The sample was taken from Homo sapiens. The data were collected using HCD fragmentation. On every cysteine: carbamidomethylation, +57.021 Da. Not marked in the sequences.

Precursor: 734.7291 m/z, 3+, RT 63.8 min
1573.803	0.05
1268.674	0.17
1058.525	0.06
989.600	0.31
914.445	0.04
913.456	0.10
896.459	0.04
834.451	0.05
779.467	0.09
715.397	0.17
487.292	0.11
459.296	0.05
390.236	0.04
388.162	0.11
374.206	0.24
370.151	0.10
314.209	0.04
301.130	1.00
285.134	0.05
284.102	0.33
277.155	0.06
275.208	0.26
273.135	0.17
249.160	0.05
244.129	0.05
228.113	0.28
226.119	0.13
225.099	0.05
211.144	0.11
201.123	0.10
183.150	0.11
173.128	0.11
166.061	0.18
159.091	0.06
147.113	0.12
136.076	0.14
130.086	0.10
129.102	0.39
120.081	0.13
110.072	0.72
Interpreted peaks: 147.113 = y1 +K, 275.208 = y2 +K, 390.236 = y3 +D, 779.467 = y6 +YLL, 989.600 = y8 +PL, 301.130 = b2 +YH, 388.162 = b3 +S, 129.102 = y1-H2O, 130.086 = y1-NH3, 370.151 = b3-H2O, 273.135 = a2, 173.128 = internal-SL-CO, 183.150 = internal-PL-CO, 201.123 = internal-SL, 211.144 = internal-PL, 225.099 = internal-HS, 244.129 = internal-DK, 249.160 = internal-LY-CO, 277.155 = internal-LY, 285.134 = internal-FH, 314.209 = internal-SLL, 374.206 = internal-PLY, 487.292 = internal-PLYL, 110.072 = imm. H, 120.081 = imm. F, 136.076 = imm. Y, 159.091 = imm. W
Matches:
#1 YHSLLEWFHPLYLLDKK (90%)
Mods: none; Calculated mass: 2201.1673 Da; Precursor mass error: -0.9 ppm; Protein's organism: Homo sapiens; Neutral mass: 2201.165 Da